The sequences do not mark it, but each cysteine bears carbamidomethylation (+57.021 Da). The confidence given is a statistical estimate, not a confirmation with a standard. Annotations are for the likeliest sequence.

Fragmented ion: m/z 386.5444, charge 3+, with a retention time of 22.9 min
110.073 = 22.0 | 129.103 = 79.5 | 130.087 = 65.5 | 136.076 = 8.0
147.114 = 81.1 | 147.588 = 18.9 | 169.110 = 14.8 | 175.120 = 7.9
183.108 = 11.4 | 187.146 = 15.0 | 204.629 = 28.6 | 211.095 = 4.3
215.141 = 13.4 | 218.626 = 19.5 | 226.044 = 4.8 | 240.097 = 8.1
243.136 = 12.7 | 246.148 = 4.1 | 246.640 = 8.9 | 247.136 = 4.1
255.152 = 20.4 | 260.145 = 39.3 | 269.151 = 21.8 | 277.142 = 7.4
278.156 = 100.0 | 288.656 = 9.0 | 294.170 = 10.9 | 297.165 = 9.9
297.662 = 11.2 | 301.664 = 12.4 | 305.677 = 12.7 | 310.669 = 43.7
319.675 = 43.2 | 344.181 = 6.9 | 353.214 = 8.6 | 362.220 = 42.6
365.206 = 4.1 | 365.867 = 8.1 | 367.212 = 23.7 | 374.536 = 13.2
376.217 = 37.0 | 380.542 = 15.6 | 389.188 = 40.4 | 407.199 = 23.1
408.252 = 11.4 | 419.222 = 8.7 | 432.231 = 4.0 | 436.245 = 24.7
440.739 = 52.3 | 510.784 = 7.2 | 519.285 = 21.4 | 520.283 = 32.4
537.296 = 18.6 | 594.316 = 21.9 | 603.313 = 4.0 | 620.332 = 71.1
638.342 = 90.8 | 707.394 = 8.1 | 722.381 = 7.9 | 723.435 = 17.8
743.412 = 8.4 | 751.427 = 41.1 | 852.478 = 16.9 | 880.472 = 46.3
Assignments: y1 +K (147.114); y2 +M (278.156); y3 +E (407.199); y4 +I (520.283); y6 +TT (722.381); y9++ +RAA (510.784); b2 +HR (294.170); b2++ (147.588); b3 +A (365.206); b3++ (183.108); b4 +A (436.245); b4++ (218.626); b5 +T (537.296); b5++ (269.151); b6 +T (638.342); b6++ (319.675); b7 +I (751.427); b7++ (376.217); b8 +E (880.472); b8++ (440.739); y1-H2O (129.103); y1-NH3 (130.087); y3-H2O (389.188); b2-NH3 (277.142); b4-NH3 (419.222); b5-H2O (519.285); b5-H2O++ (260.145); b6-H2O (620.332); b6-H2O++ (310.669); b7-H2O++ (367.212); a4 (408.252); a7 (723.435); a8 (852.478); p-H2O+++ (380.542); int. TI-CO (187.146); int. TI (215.141); int. IE (243.136); imm H (110.073)
Candidate peptides:
1. HRAATTIEMK (0.99)
Mods: none | Chemical formula: C48H84N16O15S | Error: +7.8 ppm | Matched intensity: 80% | Measured neutral mass: 1156.611 Da | Residues the ladder does not order: none

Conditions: Material from Homo sapiens was analysed. Proteins were subjected to digestion with trypsin. The technique used to fragment the peptides was HCD.